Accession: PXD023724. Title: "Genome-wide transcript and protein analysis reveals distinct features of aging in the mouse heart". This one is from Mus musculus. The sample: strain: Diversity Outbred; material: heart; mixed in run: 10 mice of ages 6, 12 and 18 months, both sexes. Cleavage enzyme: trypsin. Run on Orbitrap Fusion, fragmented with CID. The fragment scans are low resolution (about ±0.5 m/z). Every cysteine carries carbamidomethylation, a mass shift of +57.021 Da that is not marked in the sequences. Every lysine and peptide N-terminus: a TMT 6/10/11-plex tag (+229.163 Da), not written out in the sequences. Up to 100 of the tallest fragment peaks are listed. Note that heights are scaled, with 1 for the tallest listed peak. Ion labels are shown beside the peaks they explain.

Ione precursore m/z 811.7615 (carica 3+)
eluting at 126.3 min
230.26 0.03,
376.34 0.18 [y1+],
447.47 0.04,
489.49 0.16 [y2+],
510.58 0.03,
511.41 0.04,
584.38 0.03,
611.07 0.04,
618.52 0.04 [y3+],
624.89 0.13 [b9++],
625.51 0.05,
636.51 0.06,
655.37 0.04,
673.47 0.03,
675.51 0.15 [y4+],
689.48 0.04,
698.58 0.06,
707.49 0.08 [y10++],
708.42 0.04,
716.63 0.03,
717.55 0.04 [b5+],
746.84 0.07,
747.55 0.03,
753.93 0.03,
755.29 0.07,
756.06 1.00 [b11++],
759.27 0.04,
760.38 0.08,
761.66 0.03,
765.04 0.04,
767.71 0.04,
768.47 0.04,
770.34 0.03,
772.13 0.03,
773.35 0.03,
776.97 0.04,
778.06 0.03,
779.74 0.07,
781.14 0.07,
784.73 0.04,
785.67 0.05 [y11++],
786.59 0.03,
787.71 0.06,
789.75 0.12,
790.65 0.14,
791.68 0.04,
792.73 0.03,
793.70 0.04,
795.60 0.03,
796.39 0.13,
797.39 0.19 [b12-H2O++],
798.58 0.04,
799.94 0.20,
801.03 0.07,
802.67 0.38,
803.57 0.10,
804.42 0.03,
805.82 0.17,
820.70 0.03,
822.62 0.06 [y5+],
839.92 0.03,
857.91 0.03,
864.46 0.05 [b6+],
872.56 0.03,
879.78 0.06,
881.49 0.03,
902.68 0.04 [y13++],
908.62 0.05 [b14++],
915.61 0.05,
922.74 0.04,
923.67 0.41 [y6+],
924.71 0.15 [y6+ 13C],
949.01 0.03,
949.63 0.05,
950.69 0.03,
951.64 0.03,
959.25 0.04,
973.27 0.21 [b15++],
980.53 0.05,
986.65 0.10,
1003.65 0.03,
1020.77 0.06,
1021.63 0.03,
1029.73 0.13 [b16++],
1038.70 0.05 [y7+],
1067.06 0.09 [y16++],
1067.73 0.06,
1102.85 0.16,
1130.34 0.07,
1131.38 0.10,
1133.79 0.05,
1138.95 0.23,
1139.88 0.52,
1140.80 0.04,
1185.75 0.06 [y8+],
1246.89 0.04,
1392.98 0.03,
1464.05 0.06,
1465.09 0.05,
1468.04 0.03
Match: ASQNSFRVEFDTFGELK
Probability: 99%
Chemical formula: C104[13C]8H171N25[15N]2O33
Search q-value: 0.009
Protein match: Fumarate hydratase, mitochondrial (Fh, P97807)
Protein positions: 42-58
Observed mass: 2432.263 Da
Specificity: one end was not made by the enzyme